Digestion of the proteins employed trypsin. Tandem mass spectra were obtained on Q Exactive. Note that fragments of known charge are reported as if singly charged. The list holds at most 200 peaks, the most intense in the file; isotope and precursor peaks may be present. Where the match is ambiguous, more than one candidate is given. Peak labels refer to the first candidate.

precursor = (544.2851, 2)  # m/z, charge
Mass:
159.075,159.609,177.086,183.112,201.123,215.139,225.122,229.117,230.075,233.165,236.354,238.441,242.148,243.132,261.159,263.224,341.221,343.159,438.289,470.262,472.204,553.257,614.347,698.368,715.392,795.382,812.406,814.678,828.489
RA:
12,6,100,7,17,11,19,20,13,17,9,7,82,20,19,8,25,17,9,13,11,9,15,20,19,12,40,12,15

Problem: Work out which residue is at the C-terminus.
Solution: G = glycine.

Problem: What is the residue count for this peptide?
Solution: The peptide is 10 residues long.

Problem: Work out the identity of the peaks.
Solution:
  177.086 y2 +TG
  242.148 b2 +LQ
  341.221 b3 +V
  470.262 b4 +E
  698.368 b6 +LD
  812.406 b7 +N
  159.075 y2-H2O
  225.122 b2-NH3
  795.382 b7-NH3
  183.112 internal VT-H2O
  201.123 internal VT
  215.139 internal EL-CO
  229.117 internal VE
  230.075 internal DN
  243.132 internal EL
  343.159 internal LDN
  472.204 internal ELDN

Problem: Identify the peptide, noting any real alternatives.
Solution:
1) LQVELDNVTG: 99%